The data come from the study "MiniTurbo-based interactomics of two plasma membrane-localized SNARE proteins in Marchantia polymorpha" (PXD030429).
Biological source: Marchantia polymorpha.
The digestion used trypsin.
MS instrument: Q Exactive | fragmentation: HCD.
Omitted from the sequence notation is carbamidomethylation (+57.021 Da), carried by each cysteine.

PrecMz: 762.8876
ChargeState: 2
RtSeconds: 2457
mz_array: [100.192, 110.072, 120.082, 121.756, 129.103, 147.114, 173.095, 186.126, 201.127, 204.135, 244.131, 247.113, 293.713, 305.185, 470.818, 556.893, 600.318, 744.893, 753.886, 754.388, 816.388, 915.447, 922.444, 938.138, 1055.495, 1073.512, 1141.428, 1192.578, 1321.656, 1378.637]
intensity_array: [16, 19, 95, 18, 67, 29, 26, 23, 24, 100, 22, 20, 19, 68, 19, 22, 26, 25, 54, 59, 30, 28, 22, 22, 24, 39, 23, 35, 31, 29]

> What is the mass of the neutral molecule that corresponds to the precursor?
1523.761 Da, from (m/z − 1.00728) × 2.

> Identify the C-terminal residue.
Lysine, symbol K.

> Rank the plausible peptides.
RLSGGESEVGTFTGK (high, 99%)

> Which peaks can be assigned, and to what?
204.135: y2 | 120.082: F immonium | 305.185: y3 | 129.103: y1-H2O | 754.388: parent-NH3^2+ | 753.886: parent-H2O^2+ | 1073.512: b11 | 1321.656: b13 | 816.388: b8 | 1378.637: b14 | 147.114: y1 | 915.447: b9 | 600.318: b6 | 1055.495: b11-H2O | 186.126: y2-H2O